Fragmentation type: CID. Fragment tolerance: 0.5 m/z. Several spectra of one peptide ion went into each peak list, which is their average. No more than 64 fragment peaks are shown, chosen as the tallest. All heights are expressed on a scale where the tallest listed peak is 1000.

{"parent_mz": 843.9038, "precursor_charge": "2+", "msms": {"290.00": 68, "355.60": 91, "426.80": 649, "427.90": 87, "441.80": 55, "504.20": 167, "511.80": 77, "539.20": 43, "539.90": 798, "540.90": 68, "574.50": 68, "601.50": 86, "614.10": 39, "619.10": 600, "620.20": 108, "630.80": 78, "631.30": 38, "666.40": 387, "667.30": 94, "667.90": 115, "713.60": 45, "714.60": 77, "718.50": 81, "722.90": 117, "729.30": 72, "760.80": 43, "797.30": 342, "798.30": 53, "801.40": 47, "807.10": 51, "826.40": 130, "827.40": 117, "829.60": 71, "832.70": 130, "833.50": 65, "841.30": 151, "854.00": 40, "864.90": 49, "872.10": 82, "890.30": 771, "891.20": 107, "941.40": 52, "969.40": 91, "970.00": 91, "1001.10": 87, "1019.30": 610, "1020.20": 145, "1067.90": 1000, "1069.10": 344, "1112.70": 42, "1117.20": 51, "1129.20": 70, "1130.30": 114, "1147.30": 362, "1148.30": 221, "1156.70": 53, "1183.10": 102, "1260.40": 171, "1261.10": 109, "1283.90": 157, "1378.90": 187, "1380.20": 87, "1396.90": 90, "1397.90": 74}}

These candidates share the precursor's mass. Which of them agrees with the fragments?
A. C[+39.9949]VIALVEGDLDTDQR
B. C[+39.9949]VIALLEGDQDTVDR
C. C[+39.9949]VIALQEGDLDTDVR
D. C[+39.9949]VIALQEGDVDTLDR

Option D.

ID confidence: confident, 99%
Explained peaks:
y2 290.00
y4 504.20
y5 619.10
y8 890.30
y9 1019.30
y10 1147.30
y11 1260.40
y11 2+ 630.80
y12 2+ 666.40
y13 2+ 722.90
b4 426.80
b5 539.90
b7 797.30
b9 969.40
b11 1183.10
y10-H2O 1129.20
y10-NH3 1130.30
a9 941.40
b4 iso1 427.90
b5 iso1 540.90
y5 iso1 620.20
b7 iso1 798.30
y8 iso1 891.20
y9 iso1 1020.20
y10 iso1 1148.30